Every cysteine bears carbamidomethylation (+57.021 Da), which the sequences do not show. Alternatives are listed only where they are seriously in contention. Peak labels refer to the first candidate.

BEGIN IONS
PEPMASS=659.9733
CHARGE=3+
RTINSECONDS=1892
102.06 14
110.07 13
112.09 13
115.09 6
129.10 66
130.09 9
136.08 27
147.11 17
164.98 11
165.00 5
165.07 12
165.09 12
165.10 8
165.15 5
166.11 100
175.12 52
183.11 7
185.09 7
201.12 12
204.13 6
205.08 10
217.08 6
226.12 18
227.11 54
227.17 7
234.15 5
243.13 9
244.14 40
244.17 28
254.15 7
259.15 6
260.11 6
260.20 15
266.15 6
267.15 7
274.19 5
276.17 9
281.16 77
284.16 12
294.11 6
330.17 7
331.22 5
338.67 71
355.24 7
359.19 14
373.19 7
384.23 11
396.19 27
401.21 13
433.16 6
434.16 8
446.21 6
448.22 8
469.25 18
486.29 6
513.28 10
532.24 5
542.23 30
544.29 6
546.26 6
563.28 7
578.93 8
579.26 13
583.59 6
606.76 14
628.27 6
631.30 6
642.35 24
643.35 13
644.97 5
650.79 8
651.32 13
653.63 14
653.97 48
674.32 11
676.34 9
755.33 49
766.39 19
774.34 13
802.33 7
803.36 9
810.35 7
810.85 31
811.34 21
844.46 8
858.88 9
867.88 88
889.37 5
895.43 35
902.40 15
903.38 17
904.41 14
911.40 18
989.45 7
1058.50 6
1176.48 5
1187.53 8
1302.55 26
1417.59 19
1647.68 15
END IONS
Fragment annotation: 175.12: y1 +R, 331.22: y2 +R, 166.11: y2++, 281.16: y4++ +TE, 676.34: y5 +D, 338.67: y5++, 396.19: y6++ +D, 542.23: y8++ +YE, 606.76: y9++ +E, 755.33: y12++ +PAE, 867.88: y14++ +PQ, 578.93: y14+++, 244.14: b2 +SR, 469.25: b4 +PQ, 766.39: b7 +PAE, 895.43: b8 +E, 448.22: b8++, 1058.50: b9 +Y, 1187.53: b10 +E, 1417.59: b12 +DD, 1647.68: b14 +TE, 902.40: b15++ +R, 544.29: y4-NH3, 774.34: y6-NH3, 903.38: y7-NH3, 810.35: y13-H2O++, 810.85: y13-NH3++, 858.88: y14-H2O++, 227.11: b2-NH3, 653.97: precursor-H2O+++, 989.45: precursor++, 217.08: DT internal, 226.12: PQ internal, 102.06: Imm-E, 112.09: Imm-R-NH3, 136.08: Imm-Y, 579.26: y14+++ M+1
Leading candidate: SRPQPAEEYEDDTERR 0.90
Modified residues: none | Theoretical neutral mass: 1976.8824 Da | Intensity explained: 60% | Bonds covered: 10 of 15 | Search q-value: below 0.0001 | From protein: Titin (TTN, Q8WZ42) | Location: 33219-33234 | Species: Homo sapiens | Stretches of unproven order: S1-R2, P3-Q4, P5-E7, T13-E14

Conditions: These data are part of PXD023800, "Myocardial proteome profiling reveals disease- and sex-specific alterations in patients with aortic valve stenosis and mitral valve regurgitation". Origin (species): Homo sapiens. Sample details: run type: pooled QC; method: Q Exactive HF-X, label-free data-dependent acquisition, unfractionated. The protease used was trypsin. The peptide ions were fragmented by HCD.